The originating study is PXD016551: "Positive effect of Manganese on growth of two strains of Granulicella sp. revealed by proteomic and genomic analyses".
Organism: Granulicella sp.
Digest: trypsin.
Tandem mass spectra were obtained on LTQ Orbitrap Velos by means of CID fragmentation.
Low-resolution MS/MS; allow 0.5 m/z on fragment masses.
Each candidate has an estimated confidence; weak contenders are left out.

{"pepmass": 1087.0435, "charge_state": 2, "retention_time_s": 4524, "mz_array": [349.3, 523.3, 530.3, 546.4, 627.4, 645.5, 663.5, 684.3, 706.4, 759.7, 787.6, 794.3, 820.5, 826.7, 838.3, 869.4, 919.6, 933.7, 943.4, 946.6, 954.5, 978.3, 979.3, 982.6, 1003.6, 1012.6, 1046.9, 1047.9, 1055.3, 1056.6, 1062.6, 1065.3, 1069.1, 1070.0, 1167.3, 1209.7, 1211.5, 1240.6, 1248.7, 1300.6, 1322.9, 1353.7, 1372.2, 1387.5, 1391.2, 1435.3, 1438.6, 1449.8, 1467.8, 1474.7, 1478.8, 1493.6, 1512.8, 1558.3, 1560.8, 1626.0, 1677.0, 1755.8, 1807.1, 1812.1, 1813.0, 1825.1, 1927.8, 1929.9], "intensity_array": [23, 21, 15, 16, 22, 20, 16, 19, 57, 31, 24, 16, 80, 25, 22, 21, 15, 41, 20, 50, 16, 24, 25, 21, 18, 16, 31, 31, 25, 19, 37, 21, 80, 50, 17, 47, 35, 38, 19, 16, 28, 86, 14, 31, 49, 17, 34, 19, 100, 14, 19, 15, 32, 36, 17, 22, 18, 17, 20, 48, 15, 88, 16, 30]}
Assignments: none made
Peptide candidates: no confident match
Measured neutral mass: 2172.072 Da